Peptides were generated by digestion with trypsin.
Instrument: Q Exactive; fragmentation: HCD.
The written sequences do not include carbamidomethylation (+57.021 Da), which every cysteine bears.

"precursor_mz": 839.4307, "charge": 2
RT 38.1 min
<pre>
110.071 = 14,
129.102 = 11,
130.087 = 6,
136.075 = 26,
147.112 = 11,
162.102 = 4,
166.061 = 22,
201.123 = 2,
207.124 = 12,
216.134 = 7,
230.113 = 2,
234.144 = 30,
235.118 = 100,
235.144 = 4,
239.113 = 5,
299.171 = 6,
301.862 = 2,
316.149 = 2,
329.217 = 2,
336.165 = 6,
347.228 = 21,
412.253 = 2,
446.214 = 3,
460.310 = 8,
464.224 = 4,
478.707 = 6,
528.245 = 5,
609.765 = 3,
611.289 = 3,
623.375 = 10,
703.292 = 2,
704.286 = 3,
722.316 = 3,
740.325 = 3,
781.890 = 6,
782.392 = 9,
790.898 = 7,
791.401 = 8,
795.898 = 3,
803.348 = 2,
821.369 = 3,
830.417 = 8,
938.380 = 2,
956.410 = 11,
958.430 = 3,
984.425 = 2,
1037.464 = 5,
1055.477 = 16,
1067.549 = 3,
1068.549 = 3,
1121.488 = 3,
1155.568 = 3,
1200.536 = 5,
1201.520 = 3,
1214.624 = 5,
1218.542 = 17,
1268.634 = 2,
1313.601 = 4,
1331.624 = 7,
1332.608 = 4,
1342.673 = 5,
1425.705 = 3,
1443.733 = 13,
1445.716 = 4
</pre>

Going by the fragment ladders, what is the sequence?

The precursor m/z of 839.4307 at charge 2+ translates to a neutral mass of 1676.847 Da.

y ladder, starting at 19.018 for water plus a proton, read from the C-terminus:
y1 147.112: +128.094 = K
y2 234.144: +87.032 = S
y3 347.228: +113.084 = L/I
y4 460.310: +113.082 = L/I
y5 623.375: +163.065 = Y
y ion 1067.549: +444.174 = an open gap
y ion 1214.624: +147.075 = F
y ion 1342.673: +128.049 = Q
y ion 1443.733: +101.060 = T
Whole peptide (MH+) minus the last y ion: 234.12 = a gap that fits H + P (order open)

b-ion ladder, read starting at the N-terminus, from a single proton (1.007):
b2 235.118: +234.111 = a gap that fits A + Y, or F + S, or H + P (order open)
b3 336.165: +101.047 = T
b4 464.224: +128.059 = Q
b5 611.289: +147.065 = F
b6 740.325: +129.036 = E
b8 956.410: +216.085 = a gap that fits D + T, or E + S (order open)
b9 1055.477: +99.067 = V
b10 1218.542: +163.065 = Y
b11 1331.624: +113.082 = L/I
From the end of the b ladder to the whole peptide (MH+, less water): 328.22 = an open gap

Partial sequence: <234.111>TQFE<216.085>VYLLSK. L is written for L/I.

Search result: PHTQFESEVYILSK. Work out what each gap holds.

PH accounts for the 234.111 gap (calc. 234.112).
SE accounts for the 216.085 gap (calc. 216.075).
Peptide mass: 1676.841 Da (calculated).

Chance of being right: 0.99
Fragment annotation: 110.071 = imm. H | 129.102 = y1-H2O | 130.087 = y1-NH3 | 136.075 = imm. Y | 147.112 = y1 | 201.123 = internal LS | 207.124 = a2 | 216.134 = y2-H2O | 230.113 = internal TQ | 234.144 = y2 | 235.118 = b2 | 239.113 = internal HT | 316.149 = internal SEV | 329.217 = y3-H2O | 336.165 = b3 | 347.228 = y3 | 446.214 = b4-H2O | 460.310 = y4 | 464.224 = b4 | 478.707 = b8^2 | 528.245 = b9^2 | 611.289 = b5 | 623.375 = y5 | 722.316 = b6-H2O | 740.325 = b6 | 781.890 = y13-H2O^2 | 782.392 = y13-NH3^2 | 790.898 = y13^2 | 791.401 = y13^2 M+1 | 830.417 = parent-H2O^2 | 956.410 = b8 | 1037.464 = b9-H2O | 1055.477 = b9 | 1067.549 = y9 | 1068.549 = y9 M+1 | 1200.536 = b10-H2O | 1201.520 = b10-NH3 | 1214.624 = y10 | 1218.542 = b10 | 1313.601 = b11-H2O | 1331.624 = b11 | 1342.673 = y11 | 1425.705 = y12-H2O | 1443.733 = y12